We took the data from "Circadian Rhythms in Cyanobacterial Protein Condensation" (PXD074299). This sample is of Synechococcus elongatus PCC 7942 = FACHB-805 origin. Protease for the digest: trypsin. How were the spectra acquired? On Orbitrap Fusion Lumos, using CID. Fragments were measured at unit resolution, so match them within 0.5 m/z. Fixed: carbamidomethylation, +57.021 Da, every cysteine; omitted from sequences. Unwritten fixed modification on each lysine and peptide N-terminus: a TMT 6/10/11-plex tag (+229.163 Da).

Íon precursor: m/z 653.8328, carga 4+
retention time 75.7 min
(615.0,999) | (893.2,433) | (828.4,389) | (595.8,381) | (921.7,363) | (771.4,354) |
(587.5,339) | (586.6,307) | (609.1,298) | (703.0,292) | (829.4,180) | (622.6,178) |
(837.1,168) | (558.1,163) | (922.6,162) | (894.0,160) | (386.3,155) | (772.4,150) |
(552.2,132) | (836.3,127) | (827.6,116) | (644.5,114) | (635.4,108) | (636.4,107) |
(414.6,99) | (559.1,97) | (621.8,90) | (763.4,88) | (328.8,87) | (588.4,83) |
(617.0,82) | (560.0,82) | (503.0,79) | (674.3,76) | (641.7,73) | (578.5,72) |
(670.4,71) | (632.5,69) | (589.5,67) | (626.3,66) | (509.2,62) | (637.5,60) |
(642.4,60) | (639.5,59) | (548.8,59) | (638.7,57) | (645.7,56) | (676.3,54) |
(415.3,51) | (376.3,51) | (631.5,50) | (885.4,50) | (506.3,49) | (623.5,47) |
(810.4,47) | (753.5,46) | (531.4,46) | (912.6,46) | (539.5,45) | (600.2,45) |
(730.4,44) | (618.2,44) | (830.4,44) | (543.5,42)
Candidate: FAEICADHHLTFIGPSPDSIR
Chance of being right: 90%
Mass error: -1.3 ppm | Share of listed intensity explained: 42% | Backbone bonds with an ion: 4 of 20 | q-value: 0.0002 | Protein: Biotin carboxylase (accC, Q54755) | Protein's organism: Synechococcus elongatus | Measured neutral mass: 2611.302 Da | Order taken from the database: F1-I13, P17-R21
Ion assignments:
mz,ion
386.3,y(7)++
587.5,y(5)
588.4,y(5) iso1
615.0,b(14)+++
674.3,y(6)
753.5,y(7)-H2O
771.4,y(7)
772.4,y(7) iso1
827.6,b(12)-H2O++
828.4,y(8)
829.4,y(8) iso1
893.2,b(13)++
921.7,b(14)++ or b(6)